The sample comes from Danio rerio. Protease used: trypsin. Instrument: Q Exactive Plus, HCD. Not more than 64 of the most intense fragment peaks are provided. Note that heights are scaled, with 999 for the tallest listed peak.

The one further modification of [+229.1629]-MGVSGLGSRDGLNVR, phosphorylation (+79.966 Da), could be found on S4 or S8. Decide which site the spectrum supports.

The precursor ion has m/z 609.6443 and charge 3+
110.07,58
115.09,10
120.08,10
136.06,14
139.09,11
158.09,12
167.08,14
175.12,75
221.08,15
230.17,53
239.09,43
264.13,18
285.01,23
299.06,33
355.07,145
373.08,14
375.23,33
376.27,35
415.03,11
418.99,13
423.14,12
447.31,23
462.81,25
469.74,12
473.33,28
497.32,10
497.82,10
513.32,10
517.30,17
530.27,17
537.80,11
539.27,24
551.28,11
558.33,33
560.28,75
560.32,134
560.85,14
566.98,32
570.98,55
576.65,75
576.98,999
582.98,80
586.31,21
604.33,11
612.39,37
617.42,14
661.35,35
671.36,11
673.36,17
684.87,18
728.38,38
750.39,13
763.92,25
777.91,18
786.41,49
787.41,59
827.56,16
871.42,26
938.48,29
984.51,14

On the basis of b4 at 604.33 and b5 at 661.35, the site that fits is S8, not S4. The site turns out to be S8: [+229.1629]-MGVSGLGS[+79.9663]RDGLNVR.

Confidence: 0.99
Ions assigned:
m/z 576.98: p-H3PO4^3
m/z 175.12: y1
m/z 230.17: intact tag
m/z 728.38: b13-H3PO4^2
m/z 661.35: b5
m/z 558.33: y5
m/z 586.31: b10-H3PO4^2
m/z 777.91: b14-H3PO4^2
m/z 684.87: y14-H3PO4^2
m/z 673.36: y6
m/z 517.30: b3
m/z 158.09: y1-NH3
m/z 604.33: b4
m/z 671.36: b12-H3PO4^2